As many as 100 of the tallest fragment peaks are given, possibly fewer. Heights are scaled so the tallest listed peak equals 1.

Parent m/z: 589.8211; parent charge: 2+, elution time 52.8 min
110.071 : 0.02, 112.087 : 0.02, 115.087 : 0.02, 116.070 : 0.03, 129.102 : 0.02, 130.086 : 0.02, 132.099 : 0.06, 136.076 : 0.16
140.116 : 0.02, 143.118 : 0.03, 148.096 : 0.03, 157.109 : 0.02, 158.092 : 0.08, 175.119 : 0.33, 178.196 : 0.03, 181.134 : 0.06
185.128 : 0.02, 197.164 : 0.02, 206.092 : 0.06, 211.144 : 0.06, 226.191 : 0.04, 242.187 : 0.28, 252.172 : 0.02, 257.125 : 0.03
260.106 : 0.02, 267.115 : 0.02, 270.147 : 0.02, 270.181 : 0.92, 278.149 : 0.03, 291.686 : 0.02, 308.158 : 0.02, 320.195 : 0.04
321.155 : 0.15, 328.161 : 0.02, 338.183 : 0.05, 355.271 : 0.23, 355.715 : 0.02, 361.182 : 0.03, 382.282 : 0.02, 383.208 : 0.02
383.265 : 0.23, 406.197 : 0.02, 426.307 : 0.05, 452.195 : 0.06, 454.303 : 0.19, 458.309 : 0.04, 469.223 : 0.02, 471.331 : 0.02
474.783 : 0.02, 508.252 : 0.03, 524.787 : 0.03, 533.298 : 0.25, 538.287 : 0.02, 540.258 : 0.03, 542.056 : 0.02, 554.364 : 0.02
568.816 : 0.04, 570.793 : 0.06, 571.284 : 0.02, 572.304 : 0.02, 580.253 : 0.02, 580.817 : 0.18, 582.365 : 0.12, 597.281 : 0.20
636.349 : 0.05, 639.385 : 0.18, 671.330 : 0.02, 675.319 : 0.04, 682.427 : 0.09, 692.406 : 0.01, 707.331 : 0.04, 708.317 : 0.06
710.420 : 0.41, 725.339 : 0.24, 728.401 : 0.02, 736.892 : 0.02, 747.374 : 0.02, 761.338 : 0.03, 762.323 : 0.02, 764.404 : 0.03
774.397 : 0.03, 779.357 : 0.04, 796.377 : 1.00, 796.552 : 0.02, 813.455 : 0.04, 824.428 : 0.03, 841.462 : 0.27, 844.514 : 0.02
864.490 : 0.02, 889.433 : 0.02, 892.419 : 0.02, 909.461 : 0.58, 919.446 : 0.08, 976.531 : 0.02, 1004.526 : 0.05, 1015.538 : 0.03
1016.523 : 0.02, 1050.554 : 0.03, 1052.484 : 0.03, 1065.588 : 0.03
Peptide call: AK(+70.04)IAQGAMYR, 0.30; or something unlisted, 0.70
Peak labels: 112.087: imm(R-NH3) | 136.076: imm(Y) | 157.109: y1-H2O | 158.092: y1-NH3 | 175.119: y1 | 185.128: int. IA | 242.187: a2 | 252.172: b2-H2O | 257.125: int. AQG | 260.106: int. GAM | 270.181: b2 | 291.686: b5++ | 320.195: b6++ | 321.155: y2-NH3 | 328.161: int. AQGA | 338.183: y2 | 355.271: a3 | 355.715: b7++ | 383.265: b3 | 426.307: a4 | 452.195: y3-NH3 | 454.303: b4 | 469.223: y3 | 540.258: y4 | 554.364: a5 | 580.253: y5-NH3 | 580.817: parent-H2O++ | 582.365: b5 | 597.281: y5 | 639.385: b6 | 682.427: a7 | 692.406: b7-H2O | 708.317: y6-NH3 | 710.420: b7 | 725.339: y6 | 779.357: y7-NH3 | 796.377: y7 | 824.428: b8-NH3 | 841.462: b8 | 909.461: y8 | 976.531: a9 | 1004.526: b9

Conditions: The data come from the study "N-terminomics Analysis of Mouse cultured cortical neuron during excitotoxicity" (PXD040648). The sample material stems from Mus musculus. Proteolysis: trypsin. MS2 spectra: HCD, acquired on LTQ Orbitrap.